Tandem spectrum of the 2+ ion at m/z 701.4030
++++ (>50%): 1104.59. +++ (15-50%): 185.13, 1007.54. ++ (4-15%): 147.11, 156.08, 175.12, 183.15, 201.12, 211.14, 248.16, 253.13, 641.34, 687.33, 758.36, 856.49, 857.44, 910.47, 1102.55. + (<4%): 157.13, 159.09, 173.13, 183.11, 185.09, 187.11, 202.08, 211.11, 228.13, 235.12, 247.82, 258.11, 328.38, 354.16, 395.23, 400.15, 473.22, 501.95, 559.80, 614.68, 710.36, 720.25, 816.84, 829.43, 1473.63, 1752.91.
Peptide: LALPPTVYEAVTK (high, 99%)
PTMs: none
Mass error: -0.1 ppm
Intensity explained: 64%
Cleavages seen: 7 of 12
Taxon: Homo sapiens
Precursor neutral mass: 1400.791 Da
Cleavage: one end was not made by the enzyme
Identified fragments: 1104.59 (y10+); 1007.54 (y9+); 185.13 (b2+); 147.11 (y1+); 183.15 (int. LP-CO); 248.16 (y2+); 211.14 (int. LP); 687.33 (int. PPTVYE); 201.12 (int. TV); 910.47 (y8+); 157.13 (a2+); 710.36 (y6+); 183.11 (int. TV-H2O); 173.13 (int. TV-CO); 395.23 (int. PPTV)

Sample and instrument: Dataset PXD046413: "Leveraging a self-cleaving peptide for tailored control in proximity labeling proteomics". This sample is of Homo sapiens origin. Sample details: material: cells; extract: streptavidin pull-down of biotinylated proteins. The peptides come from proteins digested with trypsin. Note that the instrument was Q Exactive HF. Fragments with a clear isotope pattern were recalculated as singly charged ions.